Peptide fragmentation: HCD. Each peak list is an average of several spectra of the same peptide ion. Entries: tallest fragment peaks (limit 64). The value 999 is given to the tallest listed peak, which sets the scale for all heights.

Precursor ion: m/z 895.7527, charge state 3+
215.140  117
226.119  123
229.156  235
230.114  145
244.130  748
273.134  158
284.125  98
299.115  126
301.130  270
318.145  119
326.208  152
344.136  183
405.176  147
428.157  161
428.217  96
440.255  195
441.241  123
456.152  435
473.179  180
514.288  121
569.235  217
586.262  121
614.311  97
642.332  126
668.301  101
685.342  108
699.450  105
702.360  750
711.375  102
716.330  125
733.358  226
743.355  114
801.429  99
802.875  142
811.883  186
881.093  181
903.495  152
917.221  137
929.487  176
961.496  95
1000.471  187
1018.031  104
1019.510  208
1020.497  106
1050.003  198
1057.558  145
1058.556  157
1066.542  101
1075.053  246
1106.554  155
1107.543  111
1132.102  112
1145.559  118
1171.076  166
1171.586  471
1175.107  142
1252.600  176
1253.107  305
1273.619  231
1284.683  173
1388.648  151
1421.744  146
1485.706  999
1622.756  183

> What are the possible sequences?
1. HYEIVFM(co2)VHPDQSEQVPGMIER (firm, 99%)

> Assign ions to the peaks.
1485.71: y13, 702.36: y6, 301.13: b2, 1273.62: y11, 811.88: y14 2+, 1622.76: y14, 929.49: y8, 273.13: a2, 1388.65: y12, 802.88: y14-H2O 2+, 642.33: b5, 1145.56: y10, 743.36: y13 2+, 801.43: y7

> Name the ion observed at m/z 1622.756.
m/z 1622.756 represents y14, namely the last 14 residues (HPDQSEQVPGMIER), charge 1+.

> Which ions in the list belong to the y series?
y6, y7, y8, y10, y11, y12, y13 and y14.